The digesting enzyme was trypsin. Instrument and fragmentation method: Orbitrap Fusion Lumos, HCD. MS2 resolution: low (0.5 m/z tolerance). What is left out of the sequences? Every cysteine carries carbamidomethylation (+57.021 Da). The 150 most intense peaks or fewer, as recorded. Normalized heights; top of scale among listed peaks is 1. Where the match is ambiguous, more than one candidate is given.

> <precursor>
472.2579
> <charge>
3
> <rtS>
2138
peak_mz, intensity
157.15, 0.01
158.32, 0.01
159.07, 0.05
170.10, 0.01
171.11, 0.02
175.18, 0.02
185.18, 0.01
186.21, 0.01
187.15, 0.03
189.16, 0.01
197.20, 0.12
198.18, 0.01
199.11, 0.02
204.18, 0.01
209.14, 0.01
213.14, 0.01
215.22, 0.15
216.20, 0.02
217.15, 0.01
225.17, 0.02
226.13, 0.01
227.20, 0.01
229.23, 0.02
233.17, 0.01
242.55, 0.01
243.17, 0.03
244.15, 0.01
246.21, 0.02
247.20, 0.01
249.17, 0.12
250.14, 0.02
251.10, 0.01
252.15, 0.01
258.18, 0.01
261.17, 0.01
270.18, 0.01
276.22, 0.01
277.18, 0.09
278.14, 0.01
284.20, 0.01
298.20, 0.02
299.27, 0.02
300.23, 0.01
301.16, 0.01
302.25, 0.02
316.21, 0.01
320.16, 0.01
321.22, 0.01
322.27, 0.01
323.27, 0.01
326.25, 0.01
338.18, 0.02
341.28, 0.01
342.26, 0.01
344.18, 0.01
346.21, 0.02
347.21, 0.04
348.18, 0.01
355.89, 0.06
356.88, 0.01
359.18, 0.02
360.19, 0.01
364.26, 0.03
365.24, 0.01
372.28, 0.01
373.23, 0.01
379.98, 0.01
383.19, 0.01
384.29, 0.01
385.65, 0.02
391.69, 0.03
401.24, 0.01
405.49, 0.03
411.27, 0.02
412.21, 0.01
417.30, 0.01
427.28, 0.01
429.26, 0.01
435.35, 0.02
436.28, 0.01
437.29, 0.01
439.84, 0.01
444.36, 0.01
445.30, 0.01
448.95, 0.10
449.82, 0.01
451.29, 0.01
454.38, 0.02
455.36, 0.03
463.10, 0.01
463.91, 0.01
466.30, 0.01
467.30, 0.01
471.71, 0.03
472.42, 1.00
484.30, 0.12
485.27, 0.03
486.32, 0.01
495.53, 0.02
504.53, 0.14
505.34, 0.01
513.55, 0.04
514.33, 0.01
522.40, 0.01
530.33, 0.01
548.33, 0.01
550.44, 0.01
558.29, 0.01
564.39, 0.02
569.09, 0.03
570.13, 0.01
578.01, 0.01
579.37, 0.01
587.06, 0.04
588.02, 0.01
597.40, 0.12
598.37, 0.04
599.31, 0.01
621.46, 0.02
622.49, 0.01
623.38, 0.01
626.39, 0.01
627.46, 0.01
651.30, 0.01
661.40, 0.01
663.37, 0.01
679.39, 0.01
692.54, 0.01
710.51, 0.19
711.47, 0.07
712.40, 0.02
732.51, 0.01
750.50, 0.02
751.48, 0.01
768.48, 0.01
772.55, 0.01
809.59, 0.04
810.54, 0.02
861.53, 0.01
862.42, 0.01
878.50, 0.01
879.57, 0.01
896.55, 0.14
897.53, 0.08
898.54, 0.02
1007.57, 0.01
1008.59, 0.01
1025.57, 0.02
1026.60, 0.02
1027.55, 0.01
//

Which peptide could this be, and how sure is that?
EIFESVLLHAEK
Match confidence: 99%

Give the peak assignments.
215.22,a2
225.17,b2-H2O
243.17,b2
276.22,y2
347.21,y3
355.89,y6++
391.69,y10+++
405.49,y7++
448.95,y8++
484.30,y4
485.27,y4 isotope
513.55,y9++
587.06,y10++
597.40,y5
598.37,y5 isotope
710.51,y6
711.47,y6 isotope
809.59,y7
810.54,y7 isotope
896.55,y8
897.53,y8 isotope
1025.57,y9

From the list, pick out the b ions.
b2.

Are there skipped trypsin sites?
Missed cleavages: none.

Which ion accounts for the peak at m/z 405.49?
The ion at m/z 405.49 is y7++, corresponding to the last 7 residues (VLLHAEK), charge 2+.